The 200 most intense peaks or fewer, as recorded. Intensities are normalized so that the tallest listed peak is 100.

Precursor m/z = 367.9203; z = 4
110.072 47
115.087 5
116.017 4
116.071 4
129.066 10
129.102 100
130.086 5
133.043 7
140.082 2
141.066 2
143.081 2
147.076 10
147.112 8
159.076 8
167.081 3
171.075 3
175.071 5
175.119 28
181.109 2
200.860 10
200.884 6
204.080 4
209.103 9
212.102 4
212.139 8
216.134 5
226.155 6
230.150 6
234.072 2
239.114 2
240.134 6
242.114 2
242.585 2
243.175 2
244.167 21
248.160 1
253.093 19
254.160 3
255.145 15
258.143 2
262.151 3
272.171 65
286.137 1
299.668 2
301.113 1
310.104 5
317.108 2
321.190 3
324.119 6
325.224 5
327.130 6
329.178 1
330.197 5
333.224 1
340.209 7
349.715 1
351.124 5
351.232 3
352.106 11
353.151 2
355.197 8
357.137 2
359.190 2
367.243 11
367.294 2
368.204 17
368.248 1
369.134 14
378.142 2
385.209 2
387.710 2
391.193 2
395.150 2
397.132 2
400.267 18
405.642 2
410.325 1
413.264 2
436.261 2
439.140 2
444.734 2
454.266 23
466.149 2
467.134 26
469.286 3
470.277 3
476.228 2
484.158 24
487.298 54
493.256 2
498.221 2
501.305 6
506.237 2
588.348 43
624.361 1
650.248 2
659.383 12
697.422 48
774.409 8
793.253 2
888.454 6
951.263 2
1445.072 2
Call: C(cam)AHDPNDATSKPR
Estimated confidence: 0.99
Mods: carbamidomethylation on C1; Intensity explained: 47%; Precursor neutral mass: 1467.652 Da; Specificity: one end was not made by the enzyme
Labelled peaks: 272.171 [y2], 487.298 [y4], 110.072 [Imm-H], 588.348 [y5], 175.119 [y1], 484.158 [b4], 253.093 [internal HD], 400.267 [y3], 255.145 [y2-NH3], 659.383 [y6], 209.103 [internal AH], 774.409 [y7], 133.043 [a1], 327.130 [internal DPN], 888.454 [y8], 226.155 [internal KP], 351.124 [b3-H2O], 330.197 [y6^2], 216.134 [internal SK], 212.102 [internal PN], 204.080 [a2], 321.190 [y6-H2O^2], 469.286 [y4-H2O], 470.277 [y4-NH3], 254.160 [y2-H2O], 181.109 [internal AH-CO], 793.253 [b7-NH3], 466.149 [b4-H2O], 387.710 [y7^2], 397.132 [b7-NH3^2], 444.734 [y8^2], 242.585 [b4^2], 405.642 [b7^2], 493.256 [y9^2], 329.178 [y9^3], 301.113 [internal NDA]

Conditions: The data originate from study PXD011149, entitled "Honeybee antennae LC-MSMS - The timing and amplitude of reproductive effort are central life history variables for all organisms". Species of origin: Apis mellifera. Enzyme used for proteolysis: trypsin. The instrument was Q Exactive.